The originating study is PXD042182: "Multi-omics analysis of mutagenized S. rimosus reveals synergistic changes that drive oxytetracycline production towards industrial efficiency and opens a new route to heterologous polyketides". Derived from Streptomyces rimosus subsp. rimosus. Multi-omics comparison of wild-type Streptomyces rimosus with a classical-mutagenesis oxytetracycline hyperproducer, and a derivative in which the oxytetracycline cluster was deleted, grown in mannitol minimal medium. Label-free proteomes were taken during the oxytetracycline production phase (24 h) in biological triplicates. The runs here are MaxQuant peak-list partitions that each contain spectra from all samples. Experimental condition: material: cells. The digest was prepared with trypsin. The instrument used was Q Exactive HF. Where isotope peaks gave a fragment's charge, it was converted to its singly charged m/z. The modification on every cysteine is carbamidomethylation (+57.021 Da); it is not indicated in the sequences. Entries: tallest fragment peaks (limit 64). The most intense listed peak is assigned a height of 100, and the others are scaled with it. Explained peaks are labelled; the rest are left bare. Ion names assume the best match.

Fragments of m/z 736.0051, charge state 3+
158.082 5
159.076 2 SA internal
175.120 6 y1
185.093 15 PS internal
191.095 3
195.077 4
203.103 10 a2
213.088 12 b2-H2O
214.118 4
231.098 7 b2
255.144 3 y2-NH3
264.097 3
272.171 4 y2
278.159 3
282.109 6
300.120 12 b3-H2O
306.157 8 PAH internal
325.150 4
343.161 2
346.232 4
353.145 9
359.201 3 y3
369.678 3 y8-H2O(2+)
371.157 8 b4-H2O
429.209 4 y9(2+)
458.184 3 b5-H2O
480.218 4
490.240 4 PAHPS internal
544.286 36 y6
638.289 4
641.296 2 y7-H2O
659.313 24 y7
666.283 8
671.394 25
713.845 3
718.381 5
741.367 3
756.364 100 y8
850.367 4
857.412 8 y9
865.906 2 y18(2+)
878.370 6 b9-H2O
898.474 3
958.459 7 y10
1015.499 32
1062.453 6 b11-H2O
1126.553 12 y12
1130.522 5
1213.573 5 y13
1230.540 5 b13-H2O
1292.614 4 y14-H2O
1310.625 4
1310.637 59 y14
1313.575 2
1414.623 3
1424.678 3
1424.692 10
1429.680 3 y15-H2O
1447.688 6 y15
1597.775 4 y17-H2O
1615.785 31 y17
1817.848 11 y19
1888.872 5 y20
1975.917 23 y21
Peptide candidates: {"ETSASDPAHPSPATTPDGGASPR": "near certain, 99%"}
Mods: none; Bond coverage: 17 of 22; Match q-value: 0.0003; From protein: NADH-quinone oxidoreductase subunit E (nuoE, A0ABY3Z3H9); Location: 273-295; Protein's organism: Streptomyces rimosus; Precursor neutral mass: 2204.993 Da; Residues the ladder does not order: E1-T2, P7-A8, P12-A13, G18-A20